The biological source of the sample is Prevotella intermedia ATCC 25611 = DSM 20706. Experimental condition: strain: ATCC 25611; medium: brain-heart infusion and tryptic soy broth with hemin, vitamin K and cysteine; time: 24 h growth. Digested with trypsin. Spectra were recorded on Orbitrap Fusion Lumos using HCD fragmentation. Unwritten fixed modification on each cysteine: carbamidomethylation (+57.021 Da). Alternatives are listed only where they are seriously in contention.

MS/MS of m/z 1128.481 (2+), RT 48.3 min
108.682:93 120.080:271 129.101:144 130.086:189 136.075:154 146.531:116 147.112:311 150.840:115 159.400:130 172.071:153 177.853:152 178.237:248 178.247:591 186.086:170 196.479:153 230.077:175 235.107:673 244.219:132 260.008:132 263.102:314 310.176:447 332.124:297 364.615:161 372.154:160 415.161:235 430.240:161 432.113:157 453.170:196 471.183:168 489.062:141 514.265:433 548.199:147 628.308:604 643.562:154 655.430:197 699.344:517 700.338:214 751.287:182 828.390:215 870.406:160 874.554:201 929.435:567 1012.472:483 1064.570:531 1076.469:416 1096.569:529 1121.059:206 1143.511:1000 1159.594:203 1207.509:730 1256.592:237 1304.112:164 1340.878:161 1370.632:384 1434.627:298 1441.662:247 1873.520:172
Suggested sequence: DFSTDGGAANIMM(ox)TEANGFYK (prob. 0.95)
Mods: oxidation on M13
Formula: C96H142N24O35S2
Theoretical neutral mass: 2254.9511 Da
Bond coverage: 12 of 20
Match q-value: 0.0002
Neutral mass: 2254.947 Da
Residues the ladder does not order: D1-F2, S3-A8, N10-I11, G18-F19
Fragment assignments: 147.112 y1+ | 310.176 y2+ | 514.265 y4+ | 628.308 y5+ | 699.344 y6+ | 828.390 y7+ | 929.435 y8+ | 1076.469 y9+ | 1207.509 y10+ | 1434.627 y12+ | 263.102 b2+ | 751.287 b8+ | 129.101 y1-H2O+ | 130.086 y1-NH3+ | 1012.472 y9-CH4SO+ | 1143.511 y10-CH4SO+ | 1256.592 y11-CH4SO+ | 1370.632 y12-CH4SO+ | 332.124 b3-H2O+ | 548.199 b5-H2O+ | 235.107 a2+ | 172.071 internal NG | 186.086 internal AN | 230.077 internal DGG | 372.154 internal EANG | 120.080 imm. F | 136.075 imm. Y